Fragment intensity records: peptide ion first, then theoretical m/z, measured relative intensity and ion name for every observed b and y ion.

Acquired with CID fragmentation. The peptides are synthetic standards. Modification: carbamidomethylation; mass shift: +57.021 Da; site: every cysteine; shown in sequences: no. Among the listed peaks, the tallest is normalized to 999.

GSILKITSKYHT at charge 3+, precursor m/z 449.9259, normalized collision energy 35
129.066, 22 "y2++"
145.061, 54 "b2"
250.166, 1 "b5++"
257.124, 22 "y2"
258.145, 82 "b3"
274.645, 16 "y4++"
306.708, 1 "b6++"
318.161, 47 "y5++"
357.231, 16 "b7++"
368.685, 101 "y6++"
371.229, 70 "b4"
420.188, 91 "y3"
425.227, 340 "y7++"
464.795, 5 "b9++"
489.274, 513 "y8++"
499.324, 19 "b5"
545.816, 998 "y9++"
546.327, 548 "b10++"
548.283, 45 "y4"
602.358, 999 "y10++"
612.408, 60 "b6"
614.856, 455 "b11++"
635.315, 104 "y5"
645.874, 16 "y11++"
713.456, 32 "b7"
736.362, 86 "y6"
800.488, 12 "b8"
849.446, 84 "y7"
928.583, 2 "b9"
977.541, 5 "y8"
1091.646, 1 "b10"

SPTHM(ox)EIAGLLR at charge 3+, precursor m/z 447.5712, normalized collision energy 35
175.119, 25 "y1"
185.092, 38 "b2"
201.147, 22 "y3++"
212.103, 6 "b4++"
229.658, 16 "y4++"
265.176, 115 "y5++"
285.621, 17 "b5++"
286.140, 12 "b3"
288.203, 86 "y2"
321.719, 35 "y6++"
350.142, 112 "b6++"
386.240, 38 "y7++"
401.287, 142 "y3"
406.684, 608 "b7++"
423.199, 39 "b4"
458.309, 731 "y4"
459.758, 190 "y8++"
470.713, 62 "b9++"
527.255, 80 "b10++"
529.346, 999 "y5"
570.234, 75 "b5"
578.811, 232 "y10++"
583.797, 60 "b11++"
627.337, 16 "y11++"
642.430, 43 "y6"
699.277, 129 "b6"
771.472, 12 "y7"
812.361, 80 "b7"
883.398, 11 "b8"
918.508, 2 "y8"
940.419, 9 "b9"
1053.503, 1 "b10"

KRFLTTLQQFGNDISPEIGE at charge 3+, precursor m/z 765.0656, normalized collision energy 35
273.182, 1 "b4++"
285.203, 1 "b2"
318.166, 35 "y3"
374.229, 2 "b6++"
430.771, 12 "b7++"
432.272, 2 "b3"
447.209, 2 "y4"
494.801, 24 "b8++"
544.261, 133 "y5"
545.356, 47 "b4"
558.830, 27 "b9++"
631.293, 66 "y6"
632.364, 67 "b10++"
646.404, 4 "b5"
717.896, 19 "b12++"
744.377, 10 "y7"
747.451, 14 "b6"
775.410, 12 "b13++"
831.952, 187 "b14++"
859.404, 5 "y8"
860.535, 7 "b7"
875.468, 438 "b15++"
923.994, 6 "b16++"
973.447, 4 "y9"
988.515, 640 "b17++"
988.594, 640 "b8"
1030.469, 26 "y10"
1045.057, 999 "b18++"
1073.568, 314 "b19++"
1116.652, 1 "b9"
1177.537, 13 "y11"
1263.721, 1 "b10"
1305.596, 8 "y12"
1433.654, 5 "y13"
1434.785, 4 "b12"
1546.738, 1 "y14"
1549.812, 1 "b13"
1647.786, 1 "y15"
1662.896, 1 "b14"

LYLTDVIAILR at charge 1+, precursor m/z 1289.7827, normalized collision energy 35
390.239, 12 "b3"
401.287, 50 "y3"
472.324, 54 "y4"
491.286, 30 "b4"
585.408, 60 "y5"
606.313, 39 "b5"
684.477, 999 "y6"
705.382, 100 "b6"
799.504, 119 "y7"
818.466, 107 "b7"
889.503, 210 "b8"
900.551, 84 "y8"
1002.587, 231 "b9"
1013.635, 117 "y9"
1115.671, 89 "b10"
1176.699, 95 "y10"

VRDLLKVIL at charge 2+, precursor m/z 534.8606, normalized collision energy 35
245.186, 141 "y2"
256.177, 23 "b2"
293.220, 1 "y5++"
299.190, 2 "b5++"
344.254, 11 "y3"
363.237, 48 "b6++"
371.204, 37 "b3"
407.276, 2 "y7++"
412.771, 507 "b7++"
469.313, 999 "b8++"
472.349, 34 "y4"
484.288, 40 "b4"
485.326, 25 "y8++"
585.433, 7 "y5"
597.372, 339 "b5"
698.517, 16 "y6"
725.467, 390 "b6"
813.544, 16 "y7"
824.535, 296 "b7"
937.619, 17 "b8"
969.646, 1 "y8"